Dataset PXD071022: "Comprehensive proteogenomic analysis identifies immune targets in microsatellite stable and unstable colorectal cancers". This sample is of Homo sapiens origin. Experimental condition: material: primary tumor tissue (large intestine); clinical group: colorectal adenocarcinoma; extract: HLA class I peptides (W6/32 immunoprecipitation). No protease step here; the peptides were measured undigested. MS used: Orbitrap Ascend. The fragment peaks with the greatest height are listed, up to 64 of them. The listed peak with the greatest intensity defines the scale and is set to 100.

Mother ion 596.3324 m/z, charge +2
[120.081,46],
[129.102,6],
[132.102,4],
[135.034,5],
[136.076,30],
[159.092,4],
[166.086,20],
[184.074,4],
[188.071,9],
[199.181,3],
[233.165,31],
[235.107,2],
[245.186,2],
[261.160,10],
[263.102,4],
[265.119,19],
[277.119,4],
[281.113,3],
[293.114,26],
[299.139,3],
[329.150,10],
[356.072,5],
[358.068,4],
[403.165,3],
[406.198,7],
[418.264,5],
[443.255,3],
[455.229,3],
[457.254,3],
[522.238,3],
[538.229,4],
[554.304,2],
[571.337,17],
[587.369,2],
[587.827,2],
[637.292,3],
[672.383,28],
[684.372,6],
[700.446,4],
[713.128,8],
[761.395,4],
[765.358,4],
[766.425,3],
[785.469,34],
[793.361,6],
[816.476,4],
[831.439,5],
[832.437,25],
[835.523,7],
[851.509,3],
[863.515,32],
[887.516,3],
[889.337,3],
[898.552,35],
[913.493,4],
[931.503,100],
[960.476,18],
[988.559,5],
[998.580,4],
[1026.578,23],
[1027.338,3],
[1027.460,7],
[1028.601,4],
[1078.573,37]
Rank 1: IFVARLYYF
Match probability: 99%
Mods: none | Molecular formula: C62H86N12O12 | Bonds covered: 8 of 8 | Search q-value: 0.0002 | From protein: DNA dC->dU-editing enzyme APOBEC-3G (APOBEC3G, Q9HC16) | Taxon: Homo sapiens | Residues the ladder does not order: none
Assigned peaks: y1 = 166.086, y2 = 329.150, y5 = 761.395, y6 = 832.437, y7 = 931.503, y8 = 1078.573, b2 = 261.160, b5 = 587.369, b6 = 700.446, b7 = 863.515, b8 = 1026.578, a2 = 233.165, a7 = 835.523, a8 = 998.580, immonium F = 120.081, immonium Y = 136.076